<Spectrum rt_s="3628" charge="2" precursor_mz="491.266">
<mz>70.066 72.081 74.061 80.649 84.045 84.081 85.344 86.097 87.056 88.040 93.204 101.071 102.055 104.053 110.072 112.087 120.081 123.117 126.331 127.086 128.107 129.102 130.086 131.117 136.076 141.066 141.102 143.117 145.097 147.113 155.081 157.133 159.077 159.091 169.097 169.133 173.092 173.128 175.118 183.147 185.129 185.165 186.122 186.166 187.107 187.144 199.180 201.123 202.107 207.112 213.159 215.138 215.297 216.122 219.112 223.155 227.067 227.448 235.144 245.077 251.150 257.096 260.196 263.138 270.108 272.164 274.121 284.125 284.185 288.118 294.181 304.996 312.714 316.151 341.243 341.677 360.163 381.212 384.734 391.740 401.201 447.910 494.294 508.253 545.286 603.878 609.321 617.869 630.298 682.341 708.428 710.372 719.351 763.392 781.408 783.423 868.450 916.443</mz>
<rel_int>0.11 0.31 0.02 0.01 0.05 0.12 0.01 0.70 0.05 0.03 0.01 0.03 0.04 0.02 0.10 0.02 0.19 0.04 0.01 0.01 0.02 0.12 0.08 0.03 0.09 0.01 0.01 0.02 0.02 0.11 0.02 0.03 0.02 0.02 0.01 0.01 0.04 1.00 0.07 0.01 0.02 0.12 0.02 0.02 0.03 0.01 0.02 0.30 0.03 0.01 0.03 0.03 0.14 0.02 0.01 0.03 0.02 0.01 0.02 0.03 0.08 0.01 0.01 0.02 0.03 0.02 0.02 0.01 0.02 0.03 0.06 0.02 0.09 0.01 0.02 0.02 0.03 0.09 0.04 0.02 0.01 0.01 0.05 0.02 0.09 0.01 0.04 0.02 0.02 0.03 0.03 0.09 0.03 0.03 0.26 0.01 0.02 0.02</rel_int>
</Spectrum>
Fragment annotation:
imm(T) 74.061
imm(K-17) 84.081
imm(L/I) 86.097
imm(D) 88.040
imm(F) 120.081
y1-18 129.102
y1-17 130.086
int. AT-28 145.097
y1 147.113
int. AT-18 155.081
int. LA-28 157.133
int. AT 173.092
a2 173.128
int. LA 185.129
b2 201.123
int. ATD-18 270.108
int. ATD 288.118
y2 294.181
int. DLS 316.151
y3 381.212
int. LATD 401.201
y4 494.294
y5 609.321
y6 710.372
y7-18 763.392
y7 781.408
Best hit: SLATDLSFK, probability 99%
Modified residues: none
Elemental formula: C44H72N10O15
Matched intensity: 58%
Backbone bonds with an ion: 7 of 8
Neutral mass: 980.517 Da
Order taken from the database: S1-L2

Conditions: Digest: trypsin. MS instrument: Q Exactive HF-X | fragmentation: HCD.